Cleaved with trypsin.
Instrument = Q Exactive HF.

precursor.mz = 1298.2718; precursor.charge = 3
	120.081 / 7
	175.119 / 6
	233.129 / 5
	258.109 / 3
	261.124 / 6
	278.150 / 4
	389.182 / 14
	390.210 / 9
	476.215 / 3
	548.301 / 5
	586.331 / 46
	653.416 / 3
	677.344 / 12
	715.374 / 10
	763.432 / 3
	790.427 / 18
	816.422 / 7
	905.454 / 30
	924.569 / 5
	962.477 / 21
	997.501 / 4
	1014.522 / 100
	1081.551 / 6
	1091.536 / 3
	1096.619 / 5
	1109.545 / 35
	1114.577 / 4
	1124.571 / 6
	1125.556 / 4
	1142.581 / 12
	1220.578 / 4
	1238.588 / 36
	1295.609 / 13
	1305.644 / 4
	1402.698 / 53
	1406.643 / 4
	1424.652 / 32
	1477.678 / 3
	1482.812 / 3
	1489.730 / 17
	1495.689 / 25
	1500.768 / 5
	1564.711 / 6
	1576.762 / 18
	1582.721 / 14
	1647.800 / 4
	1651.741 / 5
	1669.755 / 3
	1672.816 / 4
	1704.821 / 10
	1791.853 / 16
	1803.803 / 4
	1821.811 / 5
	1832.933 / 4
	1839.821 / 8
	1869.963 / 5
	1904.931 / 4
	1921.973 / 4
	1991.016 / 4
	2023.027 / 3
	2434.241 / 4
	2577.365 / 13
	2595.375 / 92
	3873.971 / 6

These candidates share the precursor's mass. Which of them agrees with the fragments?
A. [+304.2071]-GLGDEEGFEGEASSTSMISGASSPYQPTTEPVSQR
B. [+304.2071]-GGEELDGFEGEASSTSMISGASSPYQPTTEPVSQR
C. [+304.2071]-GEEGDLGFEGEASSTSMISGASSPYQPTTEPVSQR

Answer B: [+304.2071]-GGEELDGFEGEASSTSMISGASSPYQPTTEPVSQR. Matching the b and y ions to the spectrum gives 24 for A, 27 for B and 25 for C.

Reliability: 99%
Annotated peaks:
120.081	F immonium
175.119	y1
233.129	internal PY-CO
258.109	internal GEA
261.124	internal PY
389.182	internal PYQ
390.210	y3
476.215	internal SPYQ
548.301	b3
586.331	y5
677.344	b4
715.374	y6
790.427	b5
816.422	y7
905.454	b6
962.477	b7
997.501	y9-NH3
1014.522	y9
1081.551	a8
1091.536	b8-H2O
1109.545	b8
1124.571	y10-H2O
1125.556	y10-NH3
1142.581	y10
1220.578	b9-H2O
1238.588	b9
1295.609	b10
1305.644	y11
1402.698	y12
1406.643	b11-H2O
1424.652	b11
1477.678	b12-H2O
1489.730	y13
1495.689	b12
1564.711	b13-H2O
1576.762	y14
1582.721	b13
1647.800	y15
1651.741	b14-H2O
1669.755	b14
1704.821	y16
1791.853	y17
1839.821	b16-H2O
1904.931	y18